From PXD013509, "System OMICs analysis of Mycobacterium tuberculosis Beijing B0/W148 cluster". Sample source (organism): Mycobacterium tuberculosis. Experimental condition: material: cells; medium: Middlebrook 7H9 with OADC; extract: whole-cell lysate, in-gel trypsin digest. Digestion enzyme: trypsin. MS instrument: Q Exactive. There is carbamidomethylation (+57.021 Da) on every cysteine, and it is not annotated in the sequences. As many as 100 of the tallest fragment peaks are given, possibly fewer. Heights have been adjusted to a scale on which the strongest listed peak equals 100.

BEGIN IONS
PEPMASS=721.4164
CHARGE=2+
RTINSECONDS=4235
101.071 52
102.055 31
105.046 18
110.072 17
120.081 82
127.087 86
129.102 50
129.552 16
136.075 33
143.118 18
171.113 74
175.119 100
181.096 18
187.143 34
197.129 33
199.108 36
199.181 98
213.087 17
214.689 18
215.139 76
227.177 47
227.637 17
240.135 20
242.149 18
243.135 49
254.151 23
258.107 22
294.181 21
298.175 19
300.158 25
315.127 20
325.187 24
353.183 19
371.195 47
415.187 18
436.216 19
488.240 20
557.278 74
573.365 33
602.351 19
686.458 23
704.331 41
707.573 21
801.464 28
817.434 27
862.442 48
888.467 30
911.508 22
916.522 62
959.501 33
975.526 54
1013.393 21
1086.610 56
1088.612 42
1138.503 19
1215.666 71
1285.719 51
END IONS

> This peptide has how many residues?
13 residues long.

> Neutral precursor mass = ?
It is 1440.818 Da, since (m/z − 1.00728) × 2 gives that value.

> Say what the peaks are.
{"102.06": "immonium E", "175.12": "y1", "199.18": "a2", "227.18": "b2", "300.16": "internal-LEG", "415.19": "internal-EGLD", "573.37": "y5", "686.46": "y6", "916.52": "y8", "1086.61": "y10", "1215.67": "y11"}

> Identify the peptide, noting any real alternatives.
1) LLEGLDDIALTLR (confidence 0.99)
Looks chimeric with: LEQLQTLTTTAAALFGTSHR/3 at m/z 720.39, with b2 243.14, b3 371.20, y5 557.28, y7 817.43, y8 888.47, y9 959.50